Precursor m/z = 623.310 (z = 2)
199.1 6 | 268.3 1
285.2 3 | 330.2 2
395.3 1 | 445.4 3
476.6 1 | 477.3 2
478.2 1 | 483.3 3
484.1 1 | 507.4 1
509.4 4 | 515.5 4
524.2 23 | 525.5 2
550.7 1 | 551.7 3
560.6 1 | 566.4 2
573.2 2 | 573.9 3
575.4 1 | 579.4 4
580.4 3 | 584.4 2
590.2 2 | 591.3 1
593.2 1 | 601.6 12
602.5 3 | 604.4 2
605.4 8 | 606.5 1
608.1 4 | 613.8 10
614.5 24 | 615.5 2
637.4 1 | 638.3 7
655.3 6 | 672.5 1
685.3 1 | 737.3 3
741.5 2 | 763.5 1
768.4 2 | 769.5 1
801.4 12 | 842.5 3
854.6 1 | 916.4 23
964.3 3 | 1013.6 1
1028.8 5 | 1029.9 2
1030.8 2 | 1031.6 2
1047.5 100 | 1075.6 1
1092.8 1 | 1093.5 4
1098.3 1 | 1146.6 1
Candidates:
* VVMDYENLEK(+6.02) | 0.99
PTMs: a heavy SILAC label on K10
Molecular formula: C48[13C]6H86N12O19S
Bond coverage: 9 of 9
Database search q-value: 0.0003
Residues the ladder does not order: none
Peak assignments: 199.1 (b2+), 395.3 (y3+), 509.4 (y4+), 524.2 (y8++), 573.9 (y9++), 590.2 (b5-H2O+), 614.5 (prec-H2O++), 638.3 (y5+), 737.3 (b6+), 801.4 (y6+), 916.4 (y7+), 964.3 (b8+), 1047.5 (y8+), 1093.5 (b9+)

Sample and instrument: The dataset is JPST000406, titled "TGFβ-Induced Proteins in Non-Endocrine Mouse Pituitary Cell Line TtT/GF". The sample was sourced from Mus musculus. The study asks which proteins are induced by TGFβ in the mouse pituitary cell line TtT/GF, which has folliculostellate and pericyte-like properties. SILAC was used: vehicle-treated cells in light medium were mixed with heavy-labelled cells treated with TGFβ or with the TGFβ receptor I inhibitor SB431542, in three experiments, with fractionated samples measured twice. Sample details: strain: TtT/GF; material: cultured cells; silac mix: vehicle (light) and SB431542 TGFβ receptor I inhibitor (heavy); fraction: fraction 2. Digestion enzyme: trypsin. The mass spectrometer was LTQ Orbitrap. Fragment masses are of low resolution, good to about 0.5 m/z.